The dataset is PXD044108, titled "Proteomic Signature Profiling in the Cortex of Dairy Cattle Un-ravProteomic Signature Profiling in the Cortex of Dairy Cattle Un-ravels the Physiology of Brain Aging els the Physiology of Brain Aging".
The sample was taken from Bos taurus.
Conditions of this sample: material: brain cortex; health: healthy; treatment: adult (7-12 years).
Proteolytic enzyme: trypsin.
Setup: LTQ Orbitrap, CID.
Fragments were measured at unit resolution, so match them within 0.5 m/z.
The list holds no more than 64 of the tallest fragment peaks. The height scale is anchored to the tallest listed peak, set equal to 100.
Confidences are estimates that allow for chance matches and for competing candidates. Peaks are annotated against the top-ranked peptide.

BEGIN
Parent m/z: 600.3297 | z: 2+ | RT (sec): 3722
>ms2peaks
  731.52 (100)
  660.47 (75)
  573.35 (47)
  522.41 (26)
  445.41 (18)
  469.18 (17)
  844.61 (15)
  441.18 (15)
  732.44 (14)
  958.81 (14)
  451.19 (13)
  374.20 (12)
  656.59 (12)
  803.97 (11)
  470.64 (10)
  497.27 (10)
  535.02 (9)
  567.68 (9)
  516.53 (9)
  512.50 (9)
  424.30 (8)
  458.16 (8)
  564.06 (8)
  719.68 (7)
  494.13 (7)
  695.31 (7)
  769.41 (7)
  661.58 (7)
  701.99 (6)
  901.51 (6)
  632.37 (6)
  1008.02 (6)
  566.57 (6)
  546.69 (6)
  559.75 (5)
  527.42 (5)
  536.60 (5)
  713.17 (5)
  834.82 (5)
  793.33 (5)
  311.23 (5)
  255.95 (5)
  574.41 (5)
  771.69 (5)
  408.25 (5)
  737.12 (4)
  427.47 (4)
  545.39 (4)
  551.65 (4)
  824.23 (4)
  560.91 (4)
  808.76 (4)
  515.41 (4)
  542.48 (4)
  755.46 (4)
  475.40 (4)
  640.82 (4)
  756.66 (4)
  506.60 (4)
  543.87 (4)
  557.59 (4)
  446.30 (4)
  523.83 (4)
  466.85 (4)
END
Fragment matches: 374.20 y(3)+ +AQR, 445.41 y(4)+ +A, 516.53 y(5)+ +A, 573.35 y(6)+ +G, 660.47 y(7)+ +S, 731.52 y(8)+ +A, 844.61 y(9)+ +L, 901.51 y(10)+ +G, 958.81 y(11)+ +G, 469.18 b(6)+, 755.46 b(10)+, 427.47 y(4)-H2O+, 535.02 y(13)-H2O++, 522.41 b(7)-H2O+, 512.50 a(7)+, 656.59 a(9)+, 451.19 y(10)++ or b(6)-H2O+, 446.30 y(4)+ 13C, 574.41 y(6)+ 13C, 661.58 y(7)+ 13C, 732.44 y(8)+ 13C
Proposed sequence: LGAGGLASGAAAQR
ID confidence: 99%
Other possibilities: none in contention
Error: +2.5 ppm
Share of listed intensity explained: 62%
Cleavages seen: 9 of 13
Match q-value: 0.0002
Residues whose order the peaks leave open: L1-A3, A12-R14